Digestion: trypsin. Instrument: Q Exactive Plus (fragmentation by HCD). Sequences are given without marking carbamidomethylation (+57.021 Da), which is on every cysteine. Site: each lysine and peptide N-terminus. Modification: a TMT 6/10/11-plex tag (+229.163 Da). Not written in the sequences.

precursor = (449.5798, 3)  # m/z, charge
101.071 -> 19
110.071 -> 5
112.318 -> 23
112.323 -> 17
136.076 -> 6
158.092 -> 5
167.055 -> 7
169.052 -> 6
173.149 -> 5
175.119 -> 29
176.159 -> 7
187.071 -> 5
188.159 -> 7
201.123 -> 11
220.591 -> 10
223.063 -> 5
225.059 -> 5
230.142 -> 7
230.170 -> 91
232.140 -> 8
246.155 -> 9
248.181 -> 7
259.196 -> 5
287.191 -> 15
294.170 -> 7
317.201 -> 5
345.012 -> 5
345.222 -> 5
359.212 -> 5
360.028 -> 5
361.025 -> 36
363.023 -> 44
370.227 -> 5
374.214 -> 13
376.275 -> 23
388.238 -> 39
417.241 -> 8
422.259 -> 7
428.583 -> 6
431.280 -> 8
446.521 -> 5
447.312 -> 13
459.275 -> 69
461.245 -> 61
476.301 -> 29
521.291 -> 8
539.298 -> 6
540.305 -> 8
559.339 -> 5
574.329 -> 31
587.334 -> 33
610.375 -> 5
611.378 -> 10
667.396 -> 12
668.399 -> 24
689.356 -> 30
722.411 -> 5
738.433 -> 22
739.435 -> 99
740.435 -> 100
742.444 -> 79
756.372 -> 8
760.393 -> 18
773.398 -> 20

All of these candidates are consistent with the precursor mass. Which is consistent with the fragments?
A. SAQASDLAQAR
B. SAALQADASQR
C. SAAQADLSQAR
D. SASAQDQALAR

Option C: SAAQADLSQAR.

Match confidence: 99%
Fragment matches: 175.119: y1, 246.155: y2, 374.214: y3, 461.245: y4, 574.329: y5, 689.356: y6, 760.393: y7, 317.201: b1, 388.238: b2, 459.275: b3, 587.334: b4, 773.398: b6, 158.092: y1-NH3, 370.227: b2-H2O, 756.372: b6-NH3, 431.280: a3, 559.339: a4, 101.071: immonium Q, 230.170: intact tag